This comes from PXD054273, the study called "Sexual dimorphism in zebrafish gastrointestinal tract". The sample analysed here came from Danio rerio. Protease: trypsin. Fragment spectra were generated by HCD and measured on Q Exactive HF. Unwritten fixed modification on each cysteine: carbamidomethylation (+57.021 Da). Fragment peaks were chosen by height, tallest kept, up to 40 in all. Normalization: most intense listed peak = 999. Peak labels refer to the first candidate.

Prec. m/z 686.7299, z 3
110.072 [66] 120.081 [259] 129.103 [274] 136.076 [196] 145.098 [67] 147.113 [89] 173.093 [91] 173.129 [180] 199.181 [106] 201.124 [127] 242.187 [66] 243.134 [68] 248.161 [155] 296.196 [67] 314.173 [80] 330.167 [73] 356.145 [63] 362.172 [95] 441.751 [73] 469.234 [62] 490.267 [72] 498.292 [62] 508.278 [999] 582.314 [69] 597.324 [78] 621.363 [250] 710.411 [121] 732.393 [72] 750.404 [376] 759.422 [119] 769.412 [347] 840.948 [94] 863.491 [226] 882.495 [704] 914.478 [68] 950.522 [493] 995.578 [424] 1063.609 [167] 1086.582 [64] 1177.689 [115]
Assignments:
147.113	y1 +K
248.161	y2 +T
508.278	y4 +PY
621.363	y5 +I
750.404	y6 +E
863.491	y7 +I
950.522	y8 +S
1063.609	y9 +L
173.093	b2 +TA
769.412	b7
882.495	b8 +I
441.751	b8++
995.578	b9 +L
498.292	b9++
129.103	y1-H2O
490.267	y4-H2O
732.393	y6-H2O
1177.689	b11-H2O
710.411	b13-H2O++
145.098	a2
173.129	internal LS-CO
201.124	internal LS
242.187	internal LK
243.134	internal EI
330.167	internal SIE
356.145	internal PEE
362.172	internal PYT
582.314	internal PEEIL
136.076	immonium Y
Best candidate: TALKPEEILLSIEIPYTK, almost certain
Mods: none
Calculated monoisotopic mass: 2057.1660 Da
Explained intensity: 85%
Observed mass: 2057.168 Da
Order taken from the database: T1-A2, L3-E7, P15-Y16